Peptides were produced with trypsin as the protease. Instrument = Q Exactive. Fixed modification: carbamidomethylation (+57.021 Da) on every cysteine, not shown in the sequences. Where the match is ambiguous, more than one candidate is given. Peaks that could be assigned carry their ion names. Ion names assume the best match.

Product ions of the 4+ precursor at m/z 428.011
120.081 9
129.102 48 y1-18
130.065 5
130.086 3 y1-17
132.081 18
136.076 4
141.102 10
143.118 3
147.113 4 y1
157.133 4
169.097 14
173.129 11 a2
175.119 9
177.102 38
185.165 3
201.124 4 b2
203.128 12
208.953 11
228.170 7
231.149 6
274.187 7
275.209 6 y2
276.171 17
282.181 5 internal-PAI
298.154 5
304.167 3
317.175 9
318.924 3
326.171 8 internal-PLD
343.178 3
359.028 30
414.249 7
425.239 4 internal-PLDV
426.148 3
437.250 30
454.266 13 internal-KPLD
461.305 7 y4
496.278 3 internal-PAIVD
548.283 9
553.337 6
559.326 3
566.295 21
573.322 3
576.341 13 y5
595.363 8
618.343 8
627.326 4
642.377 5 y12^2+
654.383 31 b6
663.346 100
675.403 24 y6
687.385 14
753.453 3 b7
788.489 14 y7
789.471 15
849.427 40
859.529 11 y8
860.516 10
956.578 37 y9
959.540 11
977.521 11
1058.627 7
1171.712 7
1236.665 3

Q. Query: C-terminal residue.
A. K, that is, lysine.

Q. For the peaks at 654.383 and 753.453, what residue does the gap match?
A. It works out to 99.070, which fits valine (V) (residue mass 99.068).

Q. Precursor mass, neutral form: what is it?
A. The neutral mass is 1708.015 Da, from (m/z − 1.00728) × 4.

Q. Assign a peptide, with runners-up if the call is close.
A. SIKPLDVPAIVDSVKK, very high, 99%

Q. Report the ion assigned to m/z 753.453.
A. That peak, m/z 753.453, is b7: the first 7 residues (SIKPLDV), charge 1+.